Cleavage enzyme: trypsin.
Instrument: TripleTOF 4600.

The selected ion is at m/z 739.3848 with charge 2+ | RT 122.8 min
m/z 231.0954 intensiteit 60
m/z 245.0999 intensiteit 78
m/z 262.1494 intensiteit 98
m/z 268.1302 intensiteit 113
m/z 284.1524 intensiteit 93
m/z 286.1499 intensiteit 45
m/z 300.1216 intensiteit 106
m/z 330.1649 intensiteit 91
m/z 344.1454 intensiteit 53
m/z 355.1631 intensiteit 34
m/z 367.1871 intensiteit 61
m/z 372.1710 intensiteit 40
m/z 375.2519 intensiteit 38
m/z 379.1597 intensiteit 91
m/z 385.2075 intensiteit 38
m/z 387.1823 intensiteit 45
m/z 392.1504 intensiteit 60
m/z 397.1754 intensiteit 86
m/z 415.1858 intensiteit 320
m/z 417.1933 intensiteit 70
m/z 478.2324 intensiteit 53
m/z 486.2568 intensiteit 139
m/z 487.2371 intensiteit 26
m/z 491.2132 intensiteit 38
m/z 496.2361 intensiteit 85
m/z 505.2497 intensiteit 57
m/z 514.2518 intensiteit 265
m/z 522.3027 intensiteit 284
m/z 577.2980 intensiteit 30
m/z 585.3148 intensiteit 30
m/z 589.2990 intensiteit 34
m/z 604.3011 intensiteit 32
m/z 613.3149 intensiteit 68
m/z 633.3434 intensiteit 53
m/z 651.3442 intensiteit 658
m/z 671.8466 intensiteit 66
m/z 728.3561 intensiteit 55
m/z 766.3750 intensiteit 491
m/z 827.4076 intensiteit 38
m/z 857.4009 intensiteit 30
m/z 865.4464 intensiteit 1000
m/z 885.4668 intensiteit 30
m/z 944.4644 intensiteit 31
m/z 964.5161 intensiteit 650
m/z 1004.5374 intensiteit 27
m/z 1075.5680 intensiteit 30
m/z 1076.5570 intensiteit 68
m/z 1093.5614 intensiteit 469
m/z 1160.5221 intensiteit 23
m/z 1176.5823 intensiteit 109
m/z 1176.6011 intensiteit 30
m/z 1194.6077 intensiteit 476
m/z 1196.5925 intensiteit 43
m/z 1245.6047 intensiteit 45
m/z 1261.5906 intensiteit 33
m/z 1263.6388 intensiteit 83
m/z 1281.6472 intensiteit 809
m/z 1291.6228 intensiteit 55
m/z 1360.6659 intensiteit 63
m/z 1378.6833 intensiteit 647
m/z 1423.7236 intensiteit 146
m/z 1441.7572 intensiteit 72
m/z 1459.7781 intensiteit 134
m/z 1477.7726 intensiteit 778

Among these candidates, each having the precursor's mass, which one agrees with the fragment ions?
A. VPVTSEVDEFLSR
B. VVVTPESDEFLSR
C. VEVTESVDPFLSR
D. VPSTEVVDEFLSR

Answer D: VPSTEVVDEFLSR. A count of matched b and y ions gives 9 for A, 6 for B, 3 for C and 14 for D.

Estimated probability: 99%
Annotated peaks: 262.1494 is y2 | 522.3027 is y4 | 651.3442 is y5 | 766.3750 is y6 | 865.4464 is y7 | 964.5161 is y8 | 1093.5614 is y9 | 1194.6077 is y10 | 1281.6472 is y11 | 1378.6833 is y12 | 385.2075 is b4 | 514.2518 is b5 | 613.3149 is b6 | 827.4076 is b8 | 633.3434 is y5-H2O | 1176.5823 is y10-H2O | 589.2990 is y10-NH3++ | 1263.6388 is y11-H2O | 1360.6659 is y12-H2O | 496.2361 is b5-H2O | 486.2568 is a5 | 231.0954 is int(TE) | 330.1649 is int(TEV) | 344.1454 is int(VDE) | 415.1858 is int(PSTE) | 491.2132 is int(VDEF)